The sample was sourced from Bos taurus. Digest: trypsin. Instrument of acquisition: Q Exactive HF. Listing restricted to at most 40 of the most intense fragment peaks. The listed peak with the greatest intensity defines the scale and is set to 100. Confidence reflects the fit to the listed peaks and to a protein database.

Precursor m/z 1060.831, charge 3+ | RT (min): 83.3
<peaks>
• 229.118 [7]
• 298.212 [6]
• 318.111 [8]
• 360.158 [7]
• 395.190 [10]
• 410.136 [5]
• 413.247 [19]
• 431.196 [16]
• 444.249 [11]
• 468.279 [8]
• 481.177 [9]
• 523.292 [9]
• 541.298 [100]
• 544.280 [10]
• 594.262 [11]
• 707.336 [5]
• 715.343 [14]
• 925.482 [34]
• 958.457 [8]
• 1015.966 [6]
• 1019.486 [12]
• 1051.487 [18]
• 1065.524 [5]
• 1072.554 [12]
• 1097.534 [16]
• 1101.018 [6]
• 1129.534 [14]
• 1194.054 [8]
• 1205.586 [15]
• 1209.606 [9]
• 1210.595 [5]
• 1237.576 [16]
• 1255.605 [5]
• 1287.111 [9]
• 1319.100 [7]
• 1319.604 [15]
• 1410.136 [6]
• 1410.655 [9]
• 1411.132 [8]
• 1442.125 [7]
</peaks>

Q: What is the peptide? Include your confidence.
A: ALIDMYSEGVADLGEM(ox)IM(ox)HFPLC(pam)PPAEK, confident

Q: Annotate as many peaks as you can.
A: 229.118 int ID, 298.212 b3, 360.158 int IDM, 395.190 int PPAE, 410.136 int DMY, 444.249 y4, 523.292 y5-H2O, 541.298 y5, 544.280 b5, 707.336 b6, 715.343 y6, 925.482 y8, 958.457 y16++, 1015.966 y17++, 1019.486 y18-CH4SO++, 1051.487 y18++, 1072.554 y9, 1097.534 y20-CH4SO++, 1101.018 y19++, 1129.534 y20++, 1194.054 y21++, 1209.606 y10, 1237.576 y22++, 1287.111 y23-CH4SO++, 1319.100 y23++, 1319.604 y23++ isotope, 1410.136 y25-CH4SO++, 1442.125 y25++

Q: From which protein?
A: Glutathione S-transferase A1 (GSTA1, Q28035), residues 90 to 117.

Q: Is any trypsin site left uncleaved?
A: No missed sites.

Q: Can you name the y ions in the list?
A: y4, y5, y6, y8, y9, y10, y16, y17, y18, y19, y20, y21, y22, y23 and y25.

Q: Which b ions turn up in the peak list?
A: b3, b5 and b6.